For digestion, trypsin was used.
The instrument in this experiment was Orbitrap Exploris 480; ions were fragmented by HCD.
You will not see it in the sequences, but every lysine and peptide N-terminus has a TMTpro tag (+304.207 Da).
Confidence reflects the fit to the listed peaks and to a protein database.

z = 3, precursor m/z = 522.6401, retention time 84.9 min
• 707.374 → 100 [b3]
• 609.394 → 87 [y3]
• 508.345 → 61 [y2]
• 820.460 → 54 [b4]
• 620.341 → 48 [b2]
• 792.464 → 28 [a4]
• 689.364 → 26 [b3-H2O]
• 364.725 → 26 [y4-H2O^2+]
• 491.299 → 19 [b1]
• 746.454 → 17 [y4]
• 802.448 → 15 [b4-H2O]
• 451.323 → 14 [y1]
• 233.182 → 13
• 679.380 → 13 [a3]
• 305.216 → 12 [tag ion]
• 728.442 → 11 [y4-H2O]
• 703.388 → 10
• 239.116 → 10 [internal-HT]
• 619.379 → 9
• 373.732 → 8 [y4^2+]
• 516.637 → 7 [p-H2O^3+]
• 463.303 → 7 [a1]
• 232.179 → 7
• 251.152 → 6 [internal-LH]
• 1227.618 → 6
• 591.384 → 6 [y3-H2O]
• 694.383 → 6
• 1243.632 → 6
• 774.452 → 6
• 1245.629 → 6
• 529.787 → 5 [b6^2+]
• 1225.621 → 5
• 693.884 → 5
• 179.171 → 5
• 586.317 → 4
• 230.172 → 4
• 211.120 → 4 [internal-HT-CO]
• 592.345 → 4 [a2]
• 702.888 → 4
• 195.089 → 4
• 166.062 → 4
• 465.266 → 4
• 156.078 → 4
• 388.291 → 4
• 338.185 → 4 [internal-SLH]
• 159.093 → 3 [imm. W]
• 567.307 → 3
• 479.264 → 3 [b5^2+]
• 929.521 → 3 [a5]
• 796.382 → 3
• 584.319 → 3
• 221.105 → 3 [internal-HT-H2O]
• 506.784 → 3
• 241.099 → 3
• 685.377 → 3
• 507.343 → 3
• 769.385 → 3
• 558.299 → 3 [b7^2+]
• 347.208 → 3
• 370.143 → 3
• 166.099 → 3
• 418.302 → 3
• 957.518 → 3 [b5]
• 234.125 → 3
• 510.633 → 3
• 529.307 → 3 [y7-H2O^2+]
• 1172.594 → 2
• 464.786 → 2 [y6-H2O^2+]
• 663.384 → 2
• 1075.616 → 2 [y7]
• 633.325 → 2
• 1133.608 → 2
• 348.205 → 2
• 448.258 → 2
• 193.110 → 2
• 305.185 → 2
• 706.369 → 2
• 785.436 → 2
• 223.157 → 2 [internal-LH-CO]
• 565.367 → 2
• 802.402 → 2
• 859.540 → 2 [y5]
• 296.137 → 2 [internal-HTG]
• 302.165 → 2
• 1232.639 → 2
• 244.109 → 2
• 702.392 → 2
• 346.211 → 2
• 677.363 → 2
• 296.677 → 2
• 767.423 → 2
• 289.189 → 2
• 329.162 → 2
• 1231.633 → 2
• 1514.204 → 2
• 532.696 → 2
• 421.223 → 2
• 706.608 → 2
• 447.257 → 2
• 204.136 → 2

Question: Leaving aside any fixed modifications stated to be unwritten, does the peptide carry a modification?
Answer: The answer is no.

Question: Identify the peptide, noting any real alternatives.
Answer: WESLHTGK
Assignment confidence: 0.99

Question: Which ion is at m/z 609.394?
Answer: m/z 609.394 is y3: the last 3 residues (TGK), charge 1+.

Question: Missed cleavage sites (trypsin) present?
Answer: No site was missed.

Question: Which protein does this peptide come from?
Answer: Thyroid hormone receptor-associated protein 3 (Thrap3, Q569Z6), residues 469 to 476.